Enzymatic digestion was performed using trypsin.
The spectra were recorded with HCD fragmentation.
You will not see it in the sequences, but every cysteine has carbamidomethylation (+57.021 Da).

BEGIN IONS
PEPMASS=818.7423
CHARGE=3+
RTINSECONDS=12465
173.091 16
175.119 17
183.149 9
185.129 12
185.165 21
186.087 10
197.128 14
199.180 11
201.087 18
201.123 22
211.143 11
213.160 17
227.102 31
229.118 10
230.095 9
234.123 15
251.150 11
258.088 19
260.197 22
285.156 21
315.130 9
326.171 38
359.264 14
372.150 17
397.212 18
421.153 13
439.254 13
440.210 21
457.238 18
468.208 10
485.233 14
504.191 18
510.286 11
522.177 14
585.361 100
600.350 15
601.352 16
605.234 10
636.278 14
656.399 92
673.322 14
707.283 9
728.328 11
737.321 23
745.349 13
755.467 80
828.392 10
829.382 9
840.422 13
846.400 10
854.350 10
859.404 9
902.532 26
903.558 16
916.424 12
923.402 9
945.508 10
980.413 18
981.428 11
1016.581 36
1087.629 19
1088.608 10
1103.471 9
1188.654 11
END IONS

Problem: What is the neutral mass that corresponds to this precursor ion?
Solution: Applying (m/z − 1.00728) × 3 yields 2453.205 Da.

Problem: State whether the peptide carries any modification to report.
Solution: Yes. Mods: oxidation on M7.

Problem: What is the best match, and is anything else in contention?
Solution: AENGLLM(ox)TPCYTANFVAPEVLK [99%]

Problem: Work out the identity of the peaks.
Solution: 260.20 is y2 | 359.26 is y3 | 585.36 is y5 | 656.40 is y6 | 755.47 is y7 | 902.53 is y8 | 1016.58 is y9 | 1188.65 is y11 | 201.09 is b2 | 315.13 is b3 | 372.15 is b4 | 485.23 is b5 | 745.35 is b7 | 846.40 is b8 | 1103.47 is b10 | 468.21 is b5-NH3 | 728.33 is b7-NH3 | 828.39 is b8-H2O | 829.38 is b8-NH3 | 173.09 is a2 | 457.24 is a5 | 185.17 is VL-CO internal | 186.09 is AN internal | 201.12 is EV-CO internal | 213.16 is VL internal | 227.10 is PE internal | 229.12 is EV internal | 230.10 is PC-CO internal | 258.09 is PC internal | 285.16 is NGL internal | 326.17 is PEV internal | 421.15 is PCY internal | 439.25 is PEVL internal | 707.28 is PCYTAN internal

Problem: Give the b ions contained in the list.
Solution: b2, b3, b4, b5, b7, b8 and b10.

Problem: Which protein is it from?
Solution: Ribosomal protein S6 kinase alpha-1 (RPS6KA1, Q15418), residues 566 to 587 (not unique: other genes encoding it, 1).

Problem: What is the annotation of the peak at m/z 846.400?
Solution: What appears at m/z 846.400 is b8, namely the first 8 residues (AENGLLMT), charge 1+.